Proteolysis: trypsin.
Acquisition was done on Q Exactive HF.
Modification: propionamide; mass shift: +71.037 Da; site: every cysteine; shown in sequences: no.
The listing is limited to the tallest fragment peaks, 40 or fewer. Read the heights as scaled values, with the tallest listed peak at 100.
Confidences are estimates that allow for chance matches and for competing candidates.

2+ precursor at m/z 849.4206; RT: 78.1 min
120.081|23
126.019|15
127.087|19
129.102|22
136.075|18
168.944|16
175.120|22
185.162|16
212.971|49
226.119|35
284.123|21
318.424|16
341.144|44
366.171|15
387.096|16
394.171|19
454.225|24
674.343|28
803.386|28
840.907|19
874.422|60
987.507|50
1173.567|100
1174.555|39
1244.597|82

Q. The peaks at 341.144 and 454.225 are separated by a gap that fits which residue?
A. A residue mass of 113.084, that of leucine or isoleucine (L/I), matches the observed gap of 113.081.

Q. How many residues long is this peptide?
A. Peptide length = 16 residues.

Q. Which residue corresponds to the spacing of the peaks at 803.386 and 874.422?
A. Here the gap is 71.036, a match for alanine (A) with its residue mass of 71.037.

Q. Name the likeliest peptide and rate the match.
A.
* GPADLAGELAELEQER 99%

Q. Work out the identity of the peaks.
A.
- 127.087: a_2
- 175.120: y_1
- 226.119: b_3
- 284.123: internal-PAD
- 341.144: b_4
- 454.225: b_5
- 674.343: y_5
- 803.386: y_6
- 840.907: parent-NH3++
- 874.422: y_7
- 987.507: y_8
- 1173.567: y_10
- 1244.597: y_11

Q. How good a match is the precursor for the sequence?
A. Compared with the calculated m/z (849.4207), the error amounts to -0.1 ppm.

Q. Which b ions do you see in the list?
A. b3, b4 and b5.

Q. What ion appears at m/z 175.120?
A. You are looking at y_1 at m/z 175.120, which corresponds to the last residue (R), charge 1+.